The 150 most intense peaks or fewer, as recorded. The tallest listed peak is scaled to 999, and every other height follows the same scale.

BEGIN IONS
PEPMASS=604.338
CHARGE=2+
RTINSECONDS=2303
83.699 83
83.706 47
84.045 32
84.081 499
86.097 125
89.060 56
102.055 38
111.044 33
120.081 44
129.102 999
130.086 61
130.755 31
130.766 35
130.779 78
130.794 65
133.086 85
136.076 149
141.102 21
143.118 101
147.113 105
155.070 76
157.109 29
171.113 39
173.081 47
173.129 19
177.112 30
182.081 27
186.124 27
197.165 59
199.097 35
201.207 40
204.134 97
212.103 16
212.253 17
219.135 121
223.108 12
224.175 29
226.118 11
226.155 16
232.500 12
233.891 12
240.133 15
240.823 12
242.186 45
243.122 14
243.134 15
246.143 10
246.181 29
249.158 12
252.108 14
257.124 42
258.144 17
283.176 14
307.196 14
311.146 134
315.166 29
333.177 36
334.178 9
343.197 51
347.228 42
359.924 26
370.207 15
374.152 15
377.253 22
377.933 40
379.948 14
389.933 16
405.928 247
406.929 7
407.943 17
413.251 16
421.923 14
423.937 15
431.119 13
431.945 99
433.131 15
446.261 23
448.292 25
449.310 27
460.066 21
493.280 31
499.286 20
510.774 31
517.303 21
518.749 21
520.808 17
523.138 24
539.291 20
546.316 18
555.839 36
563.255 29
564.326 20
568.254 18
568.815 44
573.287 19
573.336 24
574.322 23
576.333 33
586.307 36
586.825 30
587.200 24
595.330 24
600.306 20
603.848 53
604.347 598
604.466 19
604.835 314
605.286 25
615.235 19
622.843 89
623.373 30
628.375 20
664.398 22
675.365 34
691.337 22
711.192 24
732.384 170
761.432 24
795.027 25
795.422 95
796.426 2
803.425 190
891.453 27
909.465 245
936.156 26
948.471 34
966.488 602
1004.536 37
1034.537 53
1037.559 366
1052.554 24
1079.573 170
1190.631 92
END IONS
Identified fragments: 129.10 [y1-H2O], 966.49 [y10], 84.08 [immonium K-NH3], 803.43 [y9], 732.38 [y8], 1079.57 [y11], 136.08 [immonium Y], 86.10 [immonium L/I], 147.11 [y1], 204.13 [y2], 130.09 [y1-NH3], 343.20 [TGAL internal], 242.19 [b2], 102.06 [immonium E], 1004.54 [b10], 333.18 [y3], 675.37 [y7], 948.47 [y10-H2O], 84.05 [immonium E-H2O], 224.18 [b2-H2O], 315.17 [y3-H2O], 186.12 [y2-H2O], 595.33 [precursor-H2O^2], 574.32 [y6], 446.26 [y4], 377.25 [a3], 517.30 [y5], 499.29 [y5-H2O], 334.18 [y3 M+1]
Possible peptides:
- KIYAGTGALEGK | secure, 99%
Modified residues: none; Elemental formula: C54H90N14O17; Calculated mass: 1206.6608 Da; Explained intensity: 42%; Backbone bonds with an ion: 11 of 11; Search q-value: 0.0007; Species: Homo sapiens; Order taken from the database: none

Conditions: Source species: Homo sapiens. Conditions of this sample: material: lung tumor tissue; clinical group: non-small cell lung carcinoma; extract: MHC class I immunoprecipitation (W6/32), eluted peptides. No digest: the peptides were measured without adding a protease. Data were collected on orbitrap.